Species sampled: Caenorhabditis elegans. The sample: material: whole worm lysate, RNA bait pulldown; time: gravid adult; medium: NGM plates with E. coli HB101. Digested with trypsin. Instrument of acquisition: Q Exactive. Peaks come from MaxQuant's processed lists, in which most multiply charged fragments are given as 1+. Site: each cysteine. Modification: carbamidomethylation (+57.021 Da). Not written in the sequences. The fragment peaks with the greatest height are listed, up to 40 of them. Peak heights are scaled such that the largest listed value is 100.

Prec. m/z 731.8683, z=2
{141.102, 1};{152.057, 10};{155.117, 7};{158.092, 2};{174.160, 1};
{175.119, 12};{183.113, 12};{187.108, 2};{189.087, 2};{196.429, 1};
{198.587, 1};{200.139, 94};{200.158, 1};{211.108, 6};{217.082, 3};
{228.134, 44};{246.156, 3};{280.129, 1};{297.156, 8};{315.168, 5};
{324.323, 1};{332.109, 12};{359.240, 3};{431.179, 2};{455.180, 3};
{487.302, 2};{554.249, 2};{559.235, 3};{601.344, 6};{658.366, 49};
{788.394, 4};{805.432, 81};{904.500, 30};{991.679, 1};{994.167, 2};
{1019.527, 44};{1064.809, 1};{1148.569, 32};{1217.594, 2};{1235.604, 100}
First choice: NLSEDVFGNQLAR [firm]
Mods: none; Molecular formula: C62H99N19O22; Share of listed intensity explained: 91%; Source protein: Ribosome production factor 2 homolog (Y54E10A.10, Q9N3F0); Location: 251-263; Taxon: Caenorhabditis elegans; Precursor neutral mass: 1461.722 Da; Residues the ladder does not order: N1-L2
Interpreted peaks:
- 1235.604: y11
- 200.139: a2
- 805.432: y7
- 658.366: y6
- 1019.527: y9
- 228.134: b2
- 1148.569: y10
- 904.500: y8
- 332.109: internal-SED
- 175.119: y1
- 297.156: b3-H2O
- 211.108: b2-NH3
- 601.344: y5
- 315.168: b3
- 217.082: internal-SE
- 359.240: y3
- 246.156: y2
- 559.235: b5
- 189.087: internal-SE-CO
- 158.092: y1-NH3
- 487.302: y4
- 431.179: internal-SEDV